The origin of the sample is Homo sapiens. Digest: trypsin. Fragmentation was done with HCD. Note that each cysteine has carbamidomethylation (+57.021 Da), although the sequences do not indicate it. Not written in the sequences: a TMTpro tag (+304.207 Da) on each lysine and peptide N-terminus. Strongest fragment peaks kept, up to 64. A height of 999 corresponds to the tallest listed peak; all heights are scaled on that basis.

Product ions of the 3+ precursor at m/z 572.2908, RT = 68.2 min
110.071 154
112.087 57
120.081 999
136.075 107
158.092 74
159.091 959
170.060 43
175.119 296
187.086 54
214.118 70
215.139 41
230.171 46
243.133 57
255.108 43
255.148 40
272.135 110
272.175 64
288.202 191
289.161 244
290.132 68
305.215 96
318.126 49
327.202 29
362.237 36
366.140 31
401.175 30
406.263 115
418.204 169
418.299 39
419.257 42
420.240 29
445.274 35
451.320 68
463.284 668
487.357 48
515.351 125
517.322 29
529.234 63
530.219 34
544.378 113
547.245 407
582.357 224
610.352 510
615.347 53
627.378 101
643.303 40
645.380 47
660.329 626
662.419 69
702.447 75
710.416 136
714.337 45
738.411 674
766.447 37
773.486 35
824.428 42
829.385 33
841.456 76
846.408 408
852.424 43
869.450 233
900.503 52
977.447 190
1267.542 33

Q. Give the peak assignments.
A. y1 +R = 175.119, y2 +N = 289.161, y3 +E = 418.204, y4 +E = 547.245, y5 +L = 660.329, y6 +W = 846.408, y7 +M = 977.447, b1 +T = 406.263, b2 +G = 463.284, b3 +F = 610.352, b4 +Q = 738.411, b5 +M = 869.450, y1-NH3 = 158.092, y2-NH3 = 272.135, y3-NH3 = 401.175, y4-H2O = 529.234, y4-NH3 = 530.219, y5-NH3 = 643.303, y6-NH3 = 829.385, b2-H2O = 445.274, b5-NH3 = 852.424, a3 = 582.357, a4 = 710.416, a5 = 841.456, int LE-CO = 215.139, int LE = 243.133, int MW-CO = 290.132, int MW = 318.126, imm(R-NH3) = 112.087, imm(F) = 120.081, imm(W) = 159.091, whole tag = 305.215

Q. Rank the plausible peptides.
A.
1) TGFQMWLEENR [99%]

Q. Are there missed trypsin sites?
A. No missed cleavages.

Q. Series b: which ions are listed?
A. b1, b2, b3, b4 and b5.